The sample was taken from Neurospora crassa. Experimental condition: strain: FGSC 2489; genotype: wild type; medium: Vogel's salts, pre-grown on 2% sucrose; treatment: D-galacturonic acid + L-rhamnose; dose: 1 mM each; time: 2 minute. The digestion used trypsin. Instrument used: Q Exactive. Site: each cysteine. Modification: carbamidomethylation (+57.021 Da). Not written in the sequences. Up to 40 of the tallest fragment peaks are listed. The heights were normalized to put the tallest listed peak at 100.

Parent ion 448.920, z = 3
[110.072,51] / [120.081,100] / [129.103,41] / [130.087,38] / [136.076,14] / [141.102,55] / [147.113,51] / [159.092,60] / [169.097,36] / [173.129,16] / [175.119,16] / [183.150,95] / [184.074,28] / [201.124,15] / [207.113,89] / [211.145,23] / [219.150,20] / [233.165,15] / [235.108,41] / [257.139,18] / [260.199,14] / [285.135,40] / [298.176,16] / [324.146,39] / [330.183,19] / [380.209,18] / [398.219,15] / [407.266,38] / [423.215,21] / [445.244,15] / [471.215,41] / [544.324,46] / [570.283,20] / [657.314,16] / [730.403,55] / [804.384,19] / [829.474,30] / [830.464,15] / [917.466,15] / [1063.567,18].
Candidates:
1. APLSFVWHFIK [99%]
Calculated monoisotopic mass: 1343.7390 Da
Matched intensity: 85%
Bond coverage: 8 of 10
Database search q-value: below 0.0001
Organism: Neurospora crassa
Matched peaks: imm H (110.072), imm F (120.081), y1-H2O (129.103), y1-NH3 (130.087), a2 (141.102), y1 (147.113), imm W (159.092), b2 (169.097), internal LS-CO (173.129), internal PL-CO (183.150), internal LS (201.124), internal SF-CO (207.113), internal PL (211.145), internal SF (235.108), internal HF-CO (257.139), y2 (260.199), internal HF (285.135), internal PLS (298.176), internal WH (324.146), internal HFI (398.219), y3 (407.266), internal VWH (423.215), internal PLSF (445.244), internal WHF (471.215), y4 (544.324), internal FVWH (570.283), y5 (730.403), y6 (829.474), y8 (1063.567)